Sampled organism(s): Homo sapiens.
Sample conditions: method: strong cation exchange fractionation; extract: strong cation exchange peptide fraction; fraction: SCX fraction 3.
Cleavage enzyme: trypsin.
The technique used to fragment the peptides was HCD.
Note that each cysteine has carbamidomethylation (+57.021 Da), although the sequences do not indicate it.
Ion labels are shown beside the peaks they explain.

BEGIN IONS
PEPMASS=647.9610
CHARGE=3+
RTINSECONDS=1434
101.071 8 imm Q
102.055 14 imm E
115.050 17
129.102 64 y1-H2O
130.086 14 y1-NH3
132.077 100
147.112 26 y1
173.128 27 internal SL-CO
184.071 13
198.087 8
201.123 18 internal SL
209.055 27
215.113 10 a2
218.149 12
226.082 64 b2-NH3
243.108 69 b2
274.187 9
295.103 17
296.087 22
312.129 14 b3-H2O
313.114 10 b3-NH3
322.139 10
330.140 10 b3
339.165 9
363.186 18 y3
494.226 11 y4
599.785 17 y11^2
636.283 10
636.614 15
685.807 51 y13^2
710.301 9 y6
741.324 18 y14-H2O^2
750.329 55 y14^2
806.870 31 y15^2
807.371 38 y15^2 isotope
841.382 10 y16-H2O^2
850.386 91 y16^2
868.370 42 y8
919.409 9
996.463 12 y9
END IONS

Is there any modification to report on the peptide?
None.

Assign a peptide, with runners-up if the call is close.
NQSLEGDTTKGTSEMSEK
Match confidence: 99%

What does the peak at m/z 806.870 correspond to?
At m/z 806.870: y15^2, corresponding to the last 15 residues (LEGDTTKGTSEMSEK), charge 2+.